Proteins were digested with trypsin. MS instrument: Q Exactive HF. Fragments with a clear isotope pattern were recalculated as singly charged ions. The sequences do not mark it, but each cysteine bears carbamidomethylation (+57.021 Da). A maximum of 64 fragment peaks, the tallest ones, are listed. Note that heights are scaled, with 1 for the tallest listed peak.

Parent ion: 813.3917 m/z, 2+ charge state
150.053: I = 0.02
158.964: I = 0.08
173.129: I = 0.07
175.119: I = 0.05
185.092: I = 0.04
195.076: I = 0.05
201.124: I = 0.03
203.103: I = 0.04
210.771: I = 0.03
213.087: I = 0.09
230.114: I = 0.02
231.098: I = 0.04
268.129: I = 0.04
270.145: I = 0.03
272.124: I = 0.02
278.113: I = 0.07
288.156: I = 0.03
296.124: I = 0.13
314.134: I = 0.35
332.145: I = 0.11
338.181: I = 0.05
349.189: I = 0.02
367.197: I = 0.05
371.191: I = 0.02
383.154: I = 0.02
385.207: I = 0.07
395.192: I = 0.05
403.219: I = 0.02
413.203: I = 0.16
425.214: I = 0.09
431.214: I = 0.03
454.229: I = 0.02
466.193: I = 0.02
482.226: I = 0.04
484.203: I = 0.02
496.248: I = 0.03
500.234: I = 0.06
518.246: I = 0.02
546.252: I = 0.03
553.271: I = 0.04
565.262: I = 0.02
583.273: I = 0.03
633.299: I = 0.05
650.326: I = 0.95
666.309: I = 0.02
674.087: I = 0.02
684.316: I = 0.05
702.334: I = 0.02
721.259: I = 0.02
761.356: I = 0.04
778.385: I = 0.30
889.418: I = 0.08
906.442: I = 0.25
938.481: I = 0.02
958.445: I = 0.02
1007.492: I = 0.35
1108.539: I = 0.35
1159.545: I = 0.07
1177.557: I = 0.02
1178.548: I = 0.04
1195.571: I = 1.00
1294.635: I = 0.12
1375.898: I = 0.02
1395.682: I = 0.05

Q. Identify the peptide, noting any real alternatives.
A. {"ETTVSTTQQPGASYR": "very high, 99%"}

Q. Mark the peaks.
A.
1195.57 → y11
650.33 → y6
314.13 → b3-H2O
1007.49 → y9
1108.54 → y10
778.39 → y7
906.44 → y8
413.20 → b4-H2O
1294.64 → y12
332.15 → b3
425.21 → y3
213.09 → b2-H2O
889.42 → y8-NH3
173.13 → internal TV-CO
500.23 → b5-H2O
633.30 → y6-NH3
1395.68 → y13
175.12 → y1
338.18 → y2
761.36 → y7-NH3
231.10 → b2
1178.55 → y11-NH3
553.27 → y5
203.10 → a2
288.16 → internal TVS
201.12 → internal TV
270.15 → internal TVS-H2O
496.25 → y4
431.21 → b4
403.22 → a4
230.11 → internal TQ
1177.56 → y11-H2O
702.33 → b7-H2O
518.25 → b5
958.45 → b9-H2O

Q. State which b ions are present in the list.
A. b2, b3, b4 and b5.

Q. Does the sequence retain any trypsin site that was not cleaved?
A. Zero.

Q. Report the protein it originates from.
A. RDD family protein (NVIE_011420, A0A060HQC1), residues 155 to 169.